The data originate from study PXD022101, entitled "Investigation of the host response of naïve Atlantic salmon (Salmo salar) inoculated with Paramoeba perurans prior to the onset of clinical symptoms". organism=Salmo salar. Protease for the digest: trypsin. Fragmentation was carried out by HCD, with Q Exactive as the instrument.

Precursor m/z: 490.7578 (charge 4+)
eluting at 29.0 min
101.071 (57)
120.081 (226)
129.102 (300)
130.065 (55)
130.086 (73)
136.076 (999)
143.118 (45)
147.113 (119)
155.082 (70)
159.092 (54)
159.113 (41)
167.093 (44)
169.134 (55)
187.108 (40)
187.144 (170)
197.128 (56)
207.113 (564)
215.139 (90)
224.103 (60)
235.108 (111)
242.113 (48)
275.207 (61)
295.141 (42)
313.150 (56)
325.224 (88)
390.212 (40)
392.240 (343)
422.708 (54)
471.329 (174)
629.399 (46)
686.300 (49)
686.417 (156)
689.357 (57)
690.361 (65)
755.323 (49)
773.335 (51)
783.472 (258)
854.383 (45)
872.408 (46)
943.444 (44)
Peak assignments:
120.081 → F immonium
129.102 → y1-H2O+
130.086 → y1-NH3+
136.076 → Y immonium
147.113 → y1+
155.082 → int(PG)
159.092 → W immonium
159.113 → int(SV-CO)
169.134 → int(PV-CO)
187.108 → int(SV)
197.128 → int(PV)
207.113 → a2+
224.103 → int(PGS-H2O)
235.108 → b2+
242.113 → int(PGS)
275.207 → y2+
313.150 → int(APGS)
325.224 → int(PVK)
392.240 → y8++
471.329 → y4+
629.399 → y6+
686.417 → y7+
783.472 → y8+
Peptide candidates:
1. AYFSH[+57.0215]WASVAPGSAPVKK (30%)
2. something else (70%)